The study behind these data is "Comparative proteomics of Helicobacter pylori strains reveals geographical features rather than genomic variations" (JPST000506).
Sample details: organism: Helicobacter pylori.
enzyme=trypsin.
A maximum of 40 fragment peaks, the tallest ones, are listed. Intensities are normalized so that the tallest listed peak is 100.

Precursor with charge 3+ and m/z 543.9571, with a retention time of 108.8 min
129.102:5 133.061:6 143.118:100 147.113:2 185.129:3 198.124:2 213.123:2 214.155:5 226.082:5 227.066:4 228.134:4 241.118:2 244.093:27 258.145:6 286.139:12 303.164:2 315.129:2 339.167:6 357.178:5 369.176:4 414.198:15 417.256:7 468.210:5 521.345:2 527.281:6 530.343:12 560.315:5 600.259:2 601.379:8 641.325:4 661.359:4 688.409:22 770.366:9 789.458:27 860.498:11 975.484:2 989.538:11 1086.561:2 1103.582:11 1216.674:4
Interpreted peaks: 147.113 (y(1) +K), 417.256 (y(3) +NR), 530.343 (y(4) +I), 601.379 (y(5) +A), 688.409 (y(6) +S), 789.458 (y(7) +T), 860.498 (y(8) +A), 989.538 (y(9) +E), 1103.582 (y(10) +N), 1216.674 (y(11) +L), 286.139 (b(2) +[Carbamidomethyl]-ID), 414.198 (b(3) +Q), 527.281 (b(4) +L), 641.325 (b(5) +N), 770.366 (b(6) +E), 129.102 (y(1)-H2O), 1086.561 (y(10)-NH3), 143.118 (a(1)), 258.145 (a(2)), 185.129 (internal AI), 228.134 (internal LN), 244.093 (internal DQ), 315.129 (internal NEA), 357.178 (internal DQL)
ID: [Carbamidomethyl]-IDQLNEATSAINRK (prob. 70%)
Neutral mass: 1628.849 Da